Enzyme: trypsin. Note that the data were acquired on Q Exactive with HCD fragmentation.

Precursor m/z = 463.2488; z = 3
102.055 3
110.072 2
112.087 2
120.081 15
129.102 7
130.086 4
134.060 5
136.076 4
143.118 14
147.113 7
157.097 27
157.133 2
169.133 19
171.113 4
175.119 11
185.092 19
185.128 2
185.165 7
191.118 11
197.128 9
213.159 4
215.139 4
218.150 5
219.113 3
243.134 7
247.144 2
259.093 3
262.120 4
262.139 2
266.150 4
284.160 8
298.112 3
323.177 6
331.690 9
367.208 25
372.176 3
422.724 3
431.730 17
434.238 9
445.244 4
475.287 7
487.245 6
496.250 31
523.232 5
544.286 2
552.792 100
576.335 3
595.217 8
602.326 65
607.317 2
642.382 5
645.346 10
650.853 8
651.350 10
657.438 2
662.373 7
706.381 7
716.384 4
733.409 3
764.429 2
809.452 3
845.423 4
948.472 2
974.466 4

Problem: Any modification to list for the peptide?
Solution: No, none to report.

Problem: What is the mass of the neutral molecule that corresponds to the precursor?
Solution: Multiplying (m/z − 1.00728) by 3 gives a neutral mass of 1386.725 Da.

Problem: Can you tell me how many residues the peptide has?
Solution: Its length is 12 residues.

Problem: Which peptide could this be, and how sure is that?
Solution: SPVLEEAPFSRR
Match probability: 0.99

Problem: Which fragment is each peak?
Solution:
m/z 102.06: Imm-E
m/z 112.09: Imm-R-NH3
m/z 120.08: Imm-F
m/z 157.10: a2
m/z 169.13: int PV-CO
m/z 175.12: y1
m/z 185.09: b2
m/z 185.17: int VL-CO
m/z 197.13: int PV
m/z 213.16: int VL
m/z 215.14: int LE-CO
m/z 243.13: int LE
m/z 259.09: int EE
m/z 266.15: b3-H2O
m/z 284.16: b3
m/z 323.18: y5-NH3^2
m/z 331.69: y5^2
m/z 367.21: y6^2
m/z 372.18: int LEE
m/z 422.72: y7-H2O^2
m/z 431.73: y7^2
m/z 434.24: y11^3
m/z 487.25: y8-H2O^2
m/z 496.25: y8^2
m/z 552.79: y9^2
m/z 602.33: y10^2
m/z 607.32: b11^2
m/z 645.35: y5-NH3
m/z 650.85: y11^2
m/z 651.35: y11^2+i
m/z 662.37: y5
m/z 716.38: y6-NH3
m/z 733.41: y6
m/z 845.42: y7-NH3
m/z 974.47: y8-NH3